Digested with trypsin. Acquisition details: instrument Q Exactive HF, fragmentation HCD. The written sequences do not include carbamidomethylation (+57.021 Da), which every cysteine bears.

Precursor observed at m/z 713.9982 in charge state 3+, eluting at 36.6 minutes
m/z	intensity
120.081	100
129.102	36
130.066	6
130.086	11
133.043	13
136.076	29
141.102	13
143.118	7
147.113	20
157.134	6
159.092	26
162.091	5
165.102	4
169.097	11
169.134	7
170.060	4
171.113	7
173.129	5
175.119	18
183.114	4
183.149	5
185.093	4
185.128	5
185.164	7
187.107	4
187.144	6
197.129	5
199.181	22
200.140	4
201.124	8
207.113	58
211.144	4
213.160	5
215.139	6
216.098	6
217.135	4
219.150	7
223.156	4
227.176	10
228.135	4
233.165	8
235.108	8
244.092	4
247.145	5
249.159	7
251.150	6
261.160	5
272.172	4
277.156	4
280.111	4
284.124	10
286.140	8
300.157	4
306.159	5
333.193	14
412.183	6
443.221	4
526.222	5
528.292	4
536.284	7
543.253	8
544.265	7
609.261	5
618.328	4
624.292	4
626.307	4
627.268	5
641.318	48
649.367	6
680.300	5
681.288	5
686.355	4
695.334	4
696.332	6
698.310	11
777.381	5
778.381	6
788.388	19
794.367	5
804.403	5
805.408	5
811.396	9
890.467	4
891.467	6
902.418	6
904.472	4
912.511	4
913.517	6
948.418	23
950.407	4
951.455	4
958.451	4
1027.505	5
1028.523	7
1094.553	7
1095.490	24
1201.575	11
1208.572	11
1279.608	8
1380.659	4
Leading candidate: SFPADQNTALFCFPTHMR (0.99)
Modified residues: only the fixed ones
Matched intensity: 39%
Bond coverage: 12 of 17
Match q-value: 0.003
Precursor neutral mass: 2138.973 Da
Residues the ladder does not order: S1-F2, P3-N7
Peak assignments: 175.119 -> y1, 306.159 -> y2, 443.221 -> y3, 544.265 -> y4, 641.318 -> y5, 788.388 -> y6, 948.418 -> y7, 1095.490 -> y8, 1208.572 -> y9, 1279.608 -> y10, 1380.659 -> y11, 235.108 -> b2, 624.292 -> y5-NH3, 207.113 -> a2, 284.124 -> internal-PAD, 412.183 -> internal-PADQ, 526.222 -> internal-PADQN, 120.081 -> immonium F, 133.043 -> immonium C(cam)